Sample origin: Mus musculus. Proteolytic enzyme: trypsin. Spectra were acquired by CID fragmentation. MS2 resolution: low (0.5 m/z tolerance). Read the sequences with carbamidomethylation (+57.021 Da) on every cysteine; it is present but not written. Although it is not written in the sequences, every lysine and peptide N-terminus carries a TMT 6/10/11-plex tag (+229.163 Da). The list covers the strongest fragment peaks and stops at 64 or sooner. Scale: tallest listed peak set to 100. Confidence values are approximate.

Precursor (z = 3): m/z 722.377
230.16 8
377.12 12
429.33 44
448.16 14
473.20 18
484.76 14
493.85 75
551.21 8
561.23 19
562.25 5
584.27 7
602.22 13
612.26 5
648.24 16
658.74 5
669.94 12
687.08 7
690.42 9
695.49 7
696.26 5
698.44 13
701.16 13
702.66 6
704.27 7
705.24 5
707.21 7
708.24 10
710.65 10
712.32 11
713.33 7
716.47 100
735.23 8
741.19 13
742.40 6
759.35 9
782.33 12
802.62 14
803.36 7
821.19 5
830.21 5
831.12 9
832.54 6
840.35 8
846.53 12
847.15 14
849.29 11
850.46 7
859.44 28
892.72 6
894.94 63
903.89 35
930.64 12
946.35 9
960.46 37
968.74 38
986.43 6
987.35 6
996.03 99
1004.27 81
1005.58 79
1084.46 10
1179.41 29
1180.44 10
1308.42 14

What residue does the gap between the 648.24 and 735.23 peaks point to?
Here the gap is 86.99, a match for serine (S) with its residue mass of 87.03.

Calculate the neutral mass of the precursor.
2164.109 Da, from (m/z − 1.00728) × 3.

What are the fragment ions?
y4 473.20, y5 +E 602.22, y7^2 +VR 429.33, y8 +E 986.43, y8^2 493.85, y9^2 +D 551.21, y11^2 +SQ 658.74, y13^2 +SN 759.35, y14^2 +S 802.62, y15^2 +L 859.44, y16^2 +A 894.94, b1 +F 377.12, b2 +A 448.16, b3 +L 561.23, b4 +S 648.24, b5 +S 735.23, b6 +N 849.29, b9 +SQD 1179.41, b10 +E 1308.42, b11^2 +V 704.27, b12^2 +R 782.33, b13^2 +E 847.15, b14^2 +N 903.89, b15^2 +I 960.46, b16^2 +A 996.03, y5-H2O 584.27, y6-NH3 741.19, y7-NH3 840.35, y8-H2O^2 484.76, y9-NH3 1084.46, prec-H2O^3 716.47, b3 13C 562.25, b6 13C 850.46, b9 13C 1180.44

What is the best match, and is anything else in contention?
FALSSNSQDEVRENIAR
Match confidence: 99%

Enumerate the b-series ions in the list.
b1, b2, b3, b4, b5, b6, b9, b10, b11, b12, b13, b14, b15 and b16.

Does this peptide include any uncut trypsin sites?
1 left uncut: after R12.

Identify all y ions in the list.
y4, y5, y7, y8, y9, y11, y13, y14, y15 and y16.